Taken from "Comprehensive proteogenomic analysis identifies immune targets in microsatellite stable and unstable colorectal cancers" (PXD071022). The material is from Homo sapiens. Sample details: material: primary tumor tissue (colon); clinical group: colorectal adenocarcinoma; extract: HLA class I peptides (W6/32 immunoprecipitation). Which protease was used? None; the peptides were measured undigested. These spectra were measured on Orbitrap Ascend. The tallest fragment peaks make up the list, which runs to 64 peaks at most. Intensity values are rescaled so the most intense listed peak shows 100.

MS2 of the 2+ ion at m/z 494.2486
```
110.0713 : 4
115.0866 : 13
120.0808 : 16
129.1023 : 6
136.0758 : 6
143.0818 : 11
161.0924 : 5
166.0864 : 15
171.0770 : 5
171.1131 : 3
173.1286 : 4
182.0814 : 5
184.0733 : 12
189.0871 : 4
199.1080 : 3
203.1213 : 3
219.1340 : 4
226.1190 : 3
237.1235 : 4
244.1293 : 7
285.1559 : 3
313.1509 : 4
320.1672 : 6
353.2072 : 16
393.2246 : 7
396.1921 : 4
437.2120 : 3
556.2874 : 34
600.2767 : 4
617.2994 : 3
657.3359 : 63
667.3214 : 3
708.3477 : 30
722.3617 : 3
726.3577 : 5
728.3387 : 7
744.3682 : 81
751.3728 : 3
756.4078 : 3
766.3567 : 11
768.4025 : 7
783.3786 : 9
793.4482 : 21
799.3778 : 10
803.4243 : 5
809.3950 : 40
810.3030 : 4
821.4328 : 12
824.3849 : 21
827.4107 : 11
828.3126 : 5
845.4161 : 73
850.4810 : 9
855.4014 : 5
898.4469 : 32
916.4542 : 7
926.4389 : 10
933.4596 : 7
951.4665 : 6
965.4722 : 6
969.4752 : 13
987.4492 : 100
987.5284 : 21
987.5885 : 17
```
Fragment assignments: 744.3682 [y6] | 845.4161 [y7] | 657.3359 [y5] | 556.2874 [y4] | 898.4469 [y8-H2O] | 120.0808 [Imm-F] | 166.0864 [y1] | 115.0866 [a2] | 143.0818 [b2] | 827.4107 [y7-H2O] | 393.2246 [y3] | 916.4542 [y8] | 244.1293 [b3] | 136.0758 [Imm-Y] | 320.1672 [y5-H2O^2] | 161.0924 [int(TS-CO)] | 171.0770 [int(TS-H2O)] | 726.3577 [y6-H2O] | 189.0871 [int(TS)] | 313.1509 [b4-H2O] | 237.1235 [y2] | 226.1190 [b3-H2O] | 751.3728 [b7]
Call: AATSTYRAF (very strong)
Mods: none
Calculated mass: 986.4821 Da
Error: +0.5 ppm
Intensity explained: 47%
Bond coverage: 8 of 8
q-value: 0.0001
Source protein: Plakophilin-3 (PKP3, Q9Y446)
Position in protein: 205-213
Species: Homo sapiens
Order not shown by the fragments: none